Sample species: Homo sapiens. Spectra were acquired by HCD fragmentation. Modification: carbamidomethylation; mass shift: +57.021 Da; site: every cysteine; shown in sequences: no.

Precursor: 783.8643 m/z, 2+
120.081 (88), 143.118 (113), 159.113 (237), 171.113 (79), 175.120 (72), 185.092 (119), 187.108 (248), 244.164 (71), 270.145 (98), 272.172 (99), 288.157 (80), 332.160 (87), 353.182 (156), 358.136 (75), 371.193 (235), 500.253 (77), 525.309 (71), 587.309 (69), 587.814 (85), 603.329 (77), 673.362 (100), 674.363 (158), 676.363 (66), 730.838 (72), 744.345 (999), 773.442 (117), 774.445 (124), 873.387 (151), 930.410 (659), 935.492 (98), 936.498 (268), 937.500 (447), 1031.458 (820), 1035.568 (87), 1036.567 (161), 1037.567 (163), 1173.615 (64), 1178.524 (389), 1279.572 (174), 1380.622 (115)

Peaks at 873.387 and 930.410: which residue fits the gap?
The interval measures 57.023 and matches glycine (G), residue mass 57.021.

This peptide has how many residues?
Peptide length = 14 residues.

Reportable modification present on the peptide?
None to report.

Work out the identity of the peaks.
744.345,y6
1031.458,y9
930.410,y8
1178.524,y10
187.108,b2
159.113,a2
371.193,b4-18
1279.572,y11
873.387,y7
1380.622,y12
272.172,y2
270.145,b3-18
120.081,imm(F)
288.157,b3
175.120,y1

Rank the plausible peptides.
SVTTFTGEPNTCPR (very strong, 99%)